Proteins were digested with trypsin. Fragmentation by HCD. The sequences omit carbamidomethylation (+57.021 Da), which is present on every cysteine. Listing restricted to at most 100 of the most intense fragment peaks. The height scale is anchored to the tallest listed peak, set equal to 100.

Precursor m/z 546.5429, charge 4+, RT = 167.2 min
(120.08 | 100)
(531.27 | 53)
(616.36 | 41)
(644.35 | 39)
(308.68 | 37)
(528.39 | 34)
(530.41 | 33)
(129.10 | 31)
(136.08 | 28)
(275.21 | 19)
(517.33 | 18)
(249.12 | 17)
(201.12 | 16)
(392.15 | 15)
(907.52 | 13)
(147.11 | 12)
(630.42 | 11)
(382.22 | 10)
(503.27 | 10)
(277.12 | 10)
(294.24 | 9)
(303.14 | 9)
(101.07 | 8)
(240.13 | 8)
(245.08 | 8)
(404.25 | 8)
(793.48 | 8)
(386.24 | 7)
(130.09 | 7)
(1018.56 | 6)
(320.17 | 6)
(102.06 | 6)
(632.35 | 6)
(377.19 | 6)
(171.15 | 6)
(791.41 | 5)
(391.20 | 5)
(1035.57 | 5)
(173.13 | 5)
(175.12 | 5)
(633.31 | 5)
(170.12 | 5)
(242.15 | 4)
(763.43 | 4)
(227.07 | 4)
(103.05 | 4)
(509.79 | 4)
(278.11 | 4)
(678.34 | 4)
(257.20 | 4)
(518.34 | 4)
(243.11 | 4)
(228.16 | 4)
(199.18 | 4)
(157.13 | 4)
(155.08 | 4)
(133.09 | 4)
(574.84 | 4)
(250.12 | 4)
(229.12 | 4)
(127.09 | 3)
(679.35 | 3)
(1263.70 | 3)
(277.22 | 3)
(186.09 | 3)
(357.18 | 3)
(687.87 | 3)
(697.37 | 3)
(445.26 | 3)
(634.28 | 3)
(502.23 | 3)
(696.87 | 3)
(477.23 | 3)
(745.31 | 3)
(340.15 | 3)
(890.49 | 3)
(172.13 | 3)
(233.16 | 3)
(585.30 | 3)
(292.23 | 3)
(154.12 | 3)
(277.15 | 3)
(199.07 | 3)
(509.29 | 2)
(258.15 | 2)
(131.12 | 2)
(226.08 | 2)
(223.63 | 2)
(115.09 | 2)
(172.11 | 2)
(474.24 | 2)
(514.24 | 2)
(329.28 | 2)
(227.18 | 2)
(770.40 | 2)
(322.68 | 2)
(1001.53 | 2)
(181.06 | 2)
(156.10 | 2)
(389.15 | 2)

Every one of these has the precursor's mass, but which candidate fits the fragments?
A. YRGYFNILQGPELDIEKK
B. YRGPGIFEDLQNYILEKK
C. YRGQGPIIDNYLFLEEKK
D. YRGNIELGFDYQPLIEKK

Option B, YRGPGIFEDLQNYILEKK. b and y ion matches: 6 for A, 20 for B, 5 for C and 7 for D.

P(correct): 99%
Labelled peaks:
ion	m/z
y1	147.11
y2	275.21
y3	404.25
y4	517.33
y5	630.42
y6	793.48
y7	907.52
y8	1035.57
y9²⁺	574.84
y10	1263.70
y10²⁺	632.35
y11²⁺	696.87
y12²⁺	770.40
b2	320.17
b3	377.19
b4	474.24
b5	531.27
b6	644.35
b6²⁺	322.68
b7	791.41
y1-H2O	129.10
y1-NH3	130.09
y2-H2O	257.20
y3-H2O	386.24
y7-NH3	890.49
y7-H2O²⁺	445.26
y8-NH3	1018.56
y8-H2O²⁺	509.29
y11-H2O²⁺	687.87
y17-H2O²⁺	1001.53
b2-NH3	303.14
b4-NH3²⁺	229.12
b5-NH3	514.24
a5	503.27
a6	616.36
a7	763.43
GP-CO internal	127.09
GP internal	155.08
IL-CO internal	199.18
ED-H2O internal	227.07
IL internal	227.18
EK-H2O internal	240.13
LQ internal	242.15
QN internal	243.11
ED internal	245.08
FE-CO internal	249.12
NY-CO internal	250.12
EK internal	258.15
FE internal	277.12
YI internal	277.15
NY internal	278.11
DLQ internal	357.18
NYI internal	391.20
FED internal	392.15
immonium Q	101.07
immonium E	102.06
immonium F	120.08
immonium Y	136.08
y11²⁺+i	697.37